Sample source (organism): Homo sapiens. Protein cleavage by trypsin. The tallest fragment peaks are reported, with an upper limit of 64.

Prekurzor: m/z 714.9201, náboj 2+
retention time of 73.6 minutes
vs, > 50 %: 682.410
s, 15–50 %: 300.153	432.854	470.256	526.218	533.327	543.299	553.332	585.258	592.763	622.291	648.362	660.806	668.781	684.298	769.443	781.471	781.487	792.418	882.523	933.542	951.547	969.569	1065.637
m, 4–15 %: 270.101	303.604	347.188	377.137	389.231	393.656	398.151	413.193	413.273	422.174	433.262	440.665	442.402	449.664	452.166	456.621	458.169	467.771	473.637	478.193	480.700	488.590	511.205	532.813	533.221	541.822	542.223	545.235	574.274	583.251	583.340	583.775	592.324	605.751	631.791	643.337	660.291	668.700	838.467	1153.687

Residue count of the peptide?
The peptide has 14 residues.

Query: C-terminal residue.
Residue: alanine (A).

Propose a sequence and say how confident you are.
LVLEQVVTSIASVA
Est. probability: 0.99

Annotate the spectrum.
347.19: y4; 583.34: b5; 648.36: y7; 682.41: b6; 781.49: b7; 882.52: b8; 951.55: b9-H2O; 969.57: b9; 1065.64: b10-NH3; 1153.69: b11